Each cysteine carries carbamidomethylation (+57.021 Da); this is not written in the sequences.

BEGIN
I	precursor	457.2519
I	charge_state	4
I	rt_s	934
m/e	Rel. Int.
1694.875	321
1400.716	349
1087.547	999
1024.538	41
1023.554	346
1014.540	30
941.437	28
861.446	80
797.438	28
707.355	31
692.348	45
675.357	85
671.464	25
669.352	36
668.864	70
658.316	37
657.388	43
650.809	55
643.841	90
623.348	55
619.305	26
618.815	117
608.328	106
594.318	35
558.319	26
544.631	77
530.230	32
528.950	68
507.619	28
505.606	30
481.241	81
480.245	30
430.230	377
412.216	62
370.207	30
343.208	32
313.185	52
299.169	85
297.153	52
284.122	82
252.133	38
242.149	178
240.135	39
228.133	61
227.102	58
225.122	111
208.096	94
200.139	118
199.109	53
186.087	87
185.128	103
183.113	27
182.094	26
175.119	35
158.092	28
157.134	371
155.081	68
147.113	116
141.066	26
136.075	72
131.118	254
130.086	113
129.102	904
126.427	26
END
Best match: LQALNAKPEGM(ox)VKPGEK [0.99]
Formula: C79H136N22O25S
Theoretical neutral mass: 1824.9768 Da
Error: +0.9 ppm
Cleavages seen: 11 of 16
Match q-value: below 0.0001
Protein's organism: Sordaria macrospora
Peak labels: 129.102 y1-18 | 130.086 y1-17 | 147.113 y1 | 155.081 internal-PG | 157.134 internal-AL-28 | 158.092 internal-NA-28 | 185.128 internal-AL | 186.087 internal-NA | 199.109 internal-PE-28 | 200.139 internal-AK | 225.122 b2-17 | 227.102 internal-PE | 228.133 internal-LN | 242.149 b2 | 284.122 internal-PEG | 299.169 internal-ALN | 313.185 b3 | 370.207 internal-ALNA | 412.216 y4-18 | 430.230 y4 | 528.950 y15(3+) | 530.230 internal-PEGM(ox)V | 558.319 y5 | 594.318 b6-17 | 608.328 y11(2+) | 643.841 y12(2+) | 657.388 y6 | 658.316 internal-PEGM(ox)VK | 692.348 y13-17(2+) | 861.446 y8 | 1087.547 y10 | 1400.716 y13 | 1694.875 y16-18

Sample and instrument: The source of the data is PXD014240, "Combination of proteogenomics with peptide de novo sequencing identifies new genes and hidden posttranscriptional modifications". The sample was prepared from Sordaria macrospora. The sample: strain: R19027 (wild type); genotype: wild type; genome: PRJNA391581; material: mycelium; time: 7 days; medium: BMM liquid medium; method: trypsin digestion, pH 8. The protein sample was treated with trypsin for digestion.